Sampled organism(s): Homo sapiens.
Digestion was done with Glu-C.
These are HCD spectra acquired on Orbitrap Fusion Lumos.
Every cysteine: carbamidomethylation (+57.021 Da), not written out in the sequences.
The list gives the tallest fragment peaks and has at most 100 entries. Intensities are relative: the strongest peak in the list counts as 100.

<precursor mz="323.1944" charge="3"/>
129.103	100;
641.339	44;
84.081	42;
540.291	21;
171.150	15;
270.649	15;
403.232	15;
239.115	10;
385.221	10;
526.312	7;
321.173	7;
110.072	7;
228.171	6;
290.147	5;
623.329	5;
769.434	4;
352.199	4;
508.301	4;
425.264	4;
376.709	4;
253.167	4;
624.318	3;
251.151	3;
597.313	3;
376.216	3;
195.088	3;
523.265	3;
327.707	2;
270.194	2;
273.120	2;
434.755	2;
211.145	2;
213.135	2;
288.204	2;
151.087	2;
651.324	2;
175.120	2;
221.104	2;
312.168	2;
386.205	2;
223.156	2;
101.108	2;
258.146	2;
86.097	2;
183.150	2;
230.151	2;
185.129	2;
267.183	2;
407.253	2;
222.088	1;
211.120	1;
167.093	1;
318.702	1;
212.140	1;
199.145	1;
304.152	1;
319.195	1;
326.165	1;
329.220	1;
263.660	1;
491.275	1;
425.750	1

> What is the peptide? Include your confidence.
VVKTHLRD - near certain

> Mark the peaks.
imm K-NH3 84.08, imm L/I 86.10, imm K 101.11, imm H 110.07, a2 171.15, b2 199.15, int(TH-CO) 211.12, int(KT-H2O) 212.14, int(TH-H2O) 221.10, int(HL-CO) 223.16, int(VK) 228.17, int(KT) 230.15, int(TH) 239.12, int(HL) 251.15, int(LR) 270.19, y4++ 270.65, y2-NH3 273.12, y2 290.15, y5-H2O++ 312.17, y5++ 321.17, int(VKT) 329.22, int(THL) 352.20, y6-H2O++ 376.22, y6-NH3++ 376.71, y6++ 385.22, y3-NH3 386.21, y3 403.23, int(HLR) 407.25, y7-H2O++ 425.75, y7++ 434.76, int(THLR) 508.30, y4-NH3 523.27, y4 540.29, y5-H2O 623.33, y5-NH3 624.32, y5 641.34, y6 769.43

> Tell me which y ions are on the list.
y2, y3, y4, y5, y6 and y7.